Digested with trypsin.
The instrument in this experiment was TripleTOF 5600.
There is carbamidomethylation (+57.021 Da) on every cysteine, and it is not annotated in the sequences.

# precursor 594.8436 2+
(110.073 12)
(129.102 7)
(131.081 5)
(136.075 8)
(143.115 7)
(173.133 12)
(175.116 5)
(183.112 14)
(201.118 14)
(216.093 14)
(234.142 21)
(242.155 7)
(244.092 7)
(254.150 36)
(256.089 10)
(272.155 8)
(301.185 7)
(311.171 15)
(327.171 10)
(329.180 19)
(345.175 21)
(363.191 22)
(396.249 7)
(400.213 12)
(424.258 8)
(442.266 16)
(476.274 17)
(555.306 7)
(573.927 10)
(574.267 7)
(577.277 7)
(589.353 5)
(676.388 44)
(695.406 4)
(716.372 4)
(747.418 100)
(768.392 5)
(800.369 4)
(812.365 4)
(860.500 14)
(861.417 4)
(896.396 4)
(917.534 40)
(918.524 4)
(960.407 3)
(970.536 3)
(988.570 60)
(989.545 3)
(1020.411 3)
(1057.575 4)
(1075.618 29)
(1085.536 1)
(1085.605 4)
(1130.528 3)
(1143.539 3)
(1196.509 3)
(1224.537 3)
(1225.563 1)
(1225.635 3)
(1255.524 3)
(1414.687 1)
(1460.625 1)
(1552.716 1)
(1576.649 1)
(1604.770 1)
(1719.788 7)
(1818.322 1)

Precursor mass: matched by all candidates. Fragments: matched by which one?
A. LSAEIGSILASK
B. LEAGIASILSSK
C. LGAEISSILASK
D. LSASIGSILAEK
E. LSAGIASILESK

Option: E; peptide: LSAGIASILESK.

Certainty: very strong, 99%
Peak identities: 234.142 y2 | 363.191 y3 | 476.274 y4 | 589.353 y5 | 676.388 y6 | 747.418 y7 | 860.500 y8 | 917.534 y9 | 988.570 y10 | 1075.618 y11 | 272.155 b3 | 329.180 b4 | 442.266 b5 | 129.102 y1-H2O | 345.175 y3-H2O | 1057.575 y11-H2O | 183.112 b2-H2O | 254.150 b3-H2O | 311.171 b4-H2O | 424.258 b5-H2O | 695.406 b8-H2O | 301.185 a4